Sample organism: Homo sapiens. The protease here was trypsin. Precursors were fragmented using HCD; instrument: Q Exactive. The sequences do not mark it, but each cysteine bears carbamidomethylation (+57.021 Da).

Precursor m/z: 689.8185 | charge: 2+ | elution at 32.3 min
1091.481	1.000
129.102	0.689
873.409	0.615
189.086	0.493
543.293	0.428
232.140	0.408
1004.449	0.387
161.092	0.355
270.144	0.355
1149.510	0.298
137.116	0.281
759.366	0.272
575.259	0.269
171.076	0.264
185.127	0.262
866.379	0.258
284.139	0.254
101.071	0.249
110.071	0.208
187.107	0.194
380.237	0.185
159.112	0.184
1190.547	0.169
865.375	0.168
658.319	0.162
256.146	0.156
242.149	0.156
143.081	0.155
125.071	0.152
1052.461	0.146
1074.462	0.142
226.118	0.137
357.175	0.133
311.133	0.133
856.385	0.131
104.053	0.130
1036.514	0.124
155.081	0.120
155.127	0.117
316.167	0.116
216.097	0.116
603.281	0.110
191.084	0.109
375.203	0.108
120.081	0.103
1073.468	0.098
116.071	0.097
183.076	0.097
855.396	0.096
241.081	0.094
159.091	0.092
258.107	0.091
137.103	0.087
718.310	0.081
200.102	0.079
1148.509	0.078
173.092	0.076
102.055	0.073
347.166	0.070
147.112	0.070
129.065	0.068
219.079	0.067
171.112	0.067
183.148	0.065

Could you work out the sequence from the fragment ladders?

The 2+ precursor ion, m/z 689.8185, has neutral mass 1377.622 Da.

The y ladder begins at 19.018 (water plus a proton) and is read from the C-terminus:
y1 185.127: +166.109 = R(+10.01)
y2 316.167: +131.040 = M
y4 543.293: +227.126 = possibly A + R, or L/I + N, or Q + V
y5 658.319: +115.026 = D
y6 759.366: +101.047 = T
y7 873.409: +114.043 = N
y8 1004.449: +131.040 = M
y9 1091.481: +87.032 = S
y10 1190.547: +99.066 = V
How far from the last y ion to MH+? 188.08 = possibly S + T

From these steps alone: {188.08}VSMNTD{227.126}MR[Label:13C(6)15N(4)].

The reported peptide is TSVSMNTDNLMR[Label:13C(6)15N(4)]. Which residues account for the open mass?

The gap of 188.08 is TS, calculated 188.080.
The gap of 227.126 is NL, calculated 227.127.
Total: 1377.626 Da calculated, 1377.622 Da from the precursor.

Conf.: very strong, 99%
Peak annotations: 104.053 (immonium M), 159.112 (int. SV-CO), 161.092 (a2), 171.076 (b2-H2O), 185.127 (y1), 187.107 (int. SV), 189.086 (b2), 191.084 (int. SM-CO), 216.097 (int. NT), 219.079 (int. SM), 270.144 (b3-H2O), 316.167 (y2), 357.175 (b4-H2O), 543.293 (y4), 658.319 (y5), 759.366 (y6), 855.396 (y7-H2O), 856.385 (y7-NH3), 873.409 (y7), 1004.449 (y8), 1073.468 (y9-H2O), 1074.462 (y9-NH3), 1091.481 (y9), 1190.547 (y10)